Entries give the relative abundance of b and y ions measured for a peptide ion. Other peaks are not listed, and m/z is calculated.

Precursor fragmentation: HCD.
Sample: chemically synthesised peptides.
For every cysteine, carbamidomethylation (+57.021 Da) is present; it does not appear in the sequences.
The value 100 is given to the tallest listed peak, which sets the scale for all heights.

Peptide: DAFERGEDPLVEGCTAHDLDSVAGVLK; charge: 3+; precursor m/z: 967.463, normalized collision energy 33
{187.071, 100} (b2)
{920.374, 84} (b8)
{260.197, 47} (y2)
{147.113, 42} (y1)
{1130.511, 24} (b10)
{1153.621, 22} (y11)
{1229.580, 22} (b11)
{1271.561, 19} (b24(2+))
{1000.426, 17} (b18(2+))
{310.145, 15} (b5(2+))
{1157.998, 15} (b21(2+))
{1016.562, 14} (y10)
{805.348, 13} (b7)
{1114.482, 13} (b20(2+))
{416.287, 12} (y4)
{1321.095, 12} (b25(2+))
{244.166, 12} (y5(2+))
{509.217, 9} (b9(2+))
{577.314, 9} (y11(2+))
{615.293, 8} (b11(2+))
{487.324, 8} (y5)
{788.451, 8} (y8)
{836.404, 8} (y16(2+))
{673.424, 8} (y7)

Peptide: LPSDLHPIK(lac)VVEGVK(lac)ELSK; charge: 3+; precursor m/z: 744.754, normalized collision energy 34
{1060.589, 100} (y9)
{961.520, 96} (y8)
{832.477, 74} (y7)
{1159.657, 52} (y10)
{537.303, 51} (b9(2+))
{481.264, 46} (y8(2+))
{676.388, 31} (y5)
{1569.910, 28} (y13)
{663.346, 26} (b6)
{476.271, 25} (y4)
{760.399, 24} (b7)
{211.144, 21} (b2)
{1060.086, 20} (y18(2+))
{1011.560, 20} (y17(2+))
{234.145, 19} (y2)
{530.798, 19} (y9(2+))
{347.229, 19} (y3)
{147.113, 19} (y1)
{1359.773, 19} (y11)
{943.517, 18} (b16(2+))
{1073.599, 17} (b9)
{1172.667, 15} (b10)
{586.837, 15} (b10(2+))
{873.483, 10} (b8)
{298.176, 10} (b3)
{413.203, 10} (b4)
{775.456, 8} (y6)
{910.530, 7} (y15(2+))
{580.332, 7} (y10(2+))
{785.459, 7} (y13(2+))
{853.988, 4} (y14(2+))
{680.390, 4} (y11(2+))
{437.245, 3} (b8(2+))
{1556.868, 3} (b14)

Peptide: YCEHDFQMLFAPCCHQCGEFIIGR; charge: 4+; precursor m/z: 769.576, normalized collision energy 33
{817.355, 100} (y13(2+))
{1111.397, 30} (b8)
{980.357, 27} (b7)
{852.874, 22} (y14(2+))
{951.472, 17} (y8)
{926.408, 17} (y15(2+))
{1079.530, 16} (y9)
{768.829, 14} (y12(2+))
{175.119, 13} (y1)
{1216.589, 13} (y10)
{232.140, 12} (y2)
{791.441, 12} (y7)
{852.298, 11} (b6)
{1376.598, 10} (y22(2+))
{1376.620, 10} (y11)
{490.682, 10} (b7(2+))
{1224.481, 9} (b9)
{545.239, 9} (y13(3+))
{688.814, 9} (y11(2+))
{345.224, 9} (y3)
{605.377, 9} (y5)
{705.230, 8} (b5)
{458.309, 6} (y4)
{608.798, 6} (y10(2+))
{556.202, 5} (b8(2+))
{982.950, 5} (y16(2+))
{1633.703, 3} (y13)
{1536.650, 3} (y12)
{824.309, 3} (b19(3+))
{590.203, 3} (b4)
{426.653, 2} (b6(2+))
{324.101, 2} (b2)
{734.420, 2} (y6)
{1048.470, 1} (y17(2+))
{540.269, 1} (y9(2+))

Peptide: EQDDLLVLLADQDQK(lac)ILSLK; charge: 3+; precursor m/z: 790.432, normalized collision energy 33
{347.229, 100} (y3)
{460.313, 76} (y4)
{813.399, 68} (b7)
{1330.721, 67} (y11)
{1259.684, 65} (y10)
{1016.599, 61} (y8)
{714.330, 57} (b6)
{147.113, 51} (y1)
{573.397, 45} (y5)
{260.197, 36} (y2)
{773.513, 33} (y6)
{926.483, 32} (b8)
{901.572, 27} (y7)
{1144.657, 26} (y9)
{601.246, 23} (b5)
{1443.805, 16} (y12)
{630.346, 13} (y10(2+))
{488.162, 11} (b4)
{258.108, 8} (b2)
{1556.889, 8} (y13)
{373.135, 4} (b3)
{1110.604, 4} (b10)

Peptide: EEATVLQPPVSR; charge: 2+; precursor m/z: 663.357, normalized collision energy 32
{555.325, 100} (y5)
{175.119, 58} (y1)
{796.468, 55} (y7)
{683.383, 23} (y6)
{330.130, 16} (b3)
{259.092, 13} (b2)
{1067.621, 13} (y10)
{996.584, 13} (y9)
{895.536, 13} (y8)
{431.177, 5} (b4)
{530.246, 5} (b5)
{342.195, 4} (y6(2+))
{458.272, 3} (y4)
{771.388, 1} (b7)
{1151.594, 1} (b11)
{361.219, 1} (y3)
{868.441, 1} (b8)

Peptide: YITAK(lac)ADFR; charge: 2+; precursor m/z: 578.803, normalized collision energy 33
{880.452, 100} (y7)
{322.187, 51} (y2)
{779.405, 24} (y6)
{708.367, 19} (y5)
{508.251, 13} (y4)
{277.155, 13} (b2)
{175.119, 13} (y1)
{993.536, 6} (y8)
{354.687, 5} (y5(2+))
{437.214, 4} (y3)
{378.202, 3} (b3)
{390.206, 2} (y6(2+))
{440.730, 1} (y7(2+))

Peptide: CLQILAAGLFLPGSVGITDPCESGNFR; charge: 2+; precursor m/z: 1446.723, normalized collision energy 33
{966.410, 100} (y8)
{402.181, 31} (b3)
{1692.765, 25} (y16)
{515.265, 14} (b4)
{827.444, 12} (b8)
{274.122, 10} (b2)
{580.284, 8} (y5)
{699.386, 8} (b6)
{770.423, 6} (b7)
{940.528, 6} (b9)
{175.119, 6} (y1)
{1805.849, 5} (y17)
{1087.597, 5} (b10)
{628.349, 5} (b5)
{1352.590, 5} (y12)
{1081.437, 5} (y9)
{1182.484, 5} (y10)
{1952.917, 5} (y18)
{1451.658, 4} (y13)
{322.187, 2} (y2)
{493.252, 2} (y4)

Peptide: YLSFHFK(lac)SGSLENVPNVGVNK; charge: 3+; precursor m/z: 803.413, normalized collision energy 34
{727.410, 100} (y7)
{417.246, 21} (y4)
{1226.584, 16} (b10)
{261.156, 14} (y2)
{516.314, 12} (y5)
{995.499, 12} (b7)
{940.521, 10} (y9)
{364.208, 10} (y7(2+))
{795.382, 9} (b6)
{996.497, 9} (b17(2+))
{277.155, 7} (b2)
{630.357, 7} (y6)
{648.314, 7} (b5)
{826.478, 7} (y8)
{147.113, 6} (y1)
{1468.711, 6} (b12)
{1582.754, 6} (b13)
{1082.531, 6} (b8)
{1069.564, 5} (y10)
{1339.668, 4} (b11)
{1139.552, 4} (b9)
{360.224, 4} (y3)
{841.415, 3} (b14(2+))
{613.796, 3} (b10(2+))
{1681.822, 2} (b14)
{541.769, 1} (b8(2+))
{364.187, 1} (b3)
{734.859, 1} (b12(2+))
{1066.542, 1} (y19(2+))